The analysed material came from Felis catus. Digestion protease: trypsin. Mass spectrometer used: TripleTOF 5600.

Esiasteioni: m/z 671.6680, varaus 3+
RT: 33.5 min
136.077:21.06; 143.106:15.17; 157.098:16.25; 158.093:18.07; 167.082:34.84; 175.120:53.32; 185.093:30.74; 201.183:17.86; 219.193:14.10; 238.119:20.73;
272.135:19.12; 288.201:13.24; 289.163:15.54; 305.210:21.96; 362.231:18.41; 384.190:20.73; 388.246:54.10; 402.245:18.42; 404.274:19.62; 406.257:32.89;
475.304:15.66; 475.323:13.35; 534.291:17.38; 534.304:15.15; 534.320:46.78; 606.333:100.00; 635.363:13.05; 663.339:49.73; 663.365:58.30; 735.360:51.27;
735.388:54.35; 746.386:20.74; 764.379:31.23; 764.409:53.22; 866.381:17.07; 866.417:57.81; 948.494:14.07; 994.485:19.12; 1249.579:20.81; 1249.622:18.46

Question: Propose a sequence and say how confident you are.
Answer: [iTRAQ8plex]-TQETPSAQMEGFLNR
Certainty: firm

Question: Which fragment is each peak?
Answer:
157.098  internal-PS-CO
158.093  y1-NH3
167.082  internal-PS-H2O
175.120  y1
185.093  internal-PS
272.135  y2-NH3
289.163  y2
305.210  whole tag
384.190  internal-PSAQ
402.245  y3
406.257  b1
534.320  b2
606.333  y5
635.363  a3
663.365  b3
735.388  y6
746.386  b4-H2O
764.409  b4
866.417  y7
948.494  b6
994.485  y8
1249.579  y11

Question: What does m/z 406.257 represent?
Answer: m/z 406.257, ion b1, the first residue (T), charge 1+.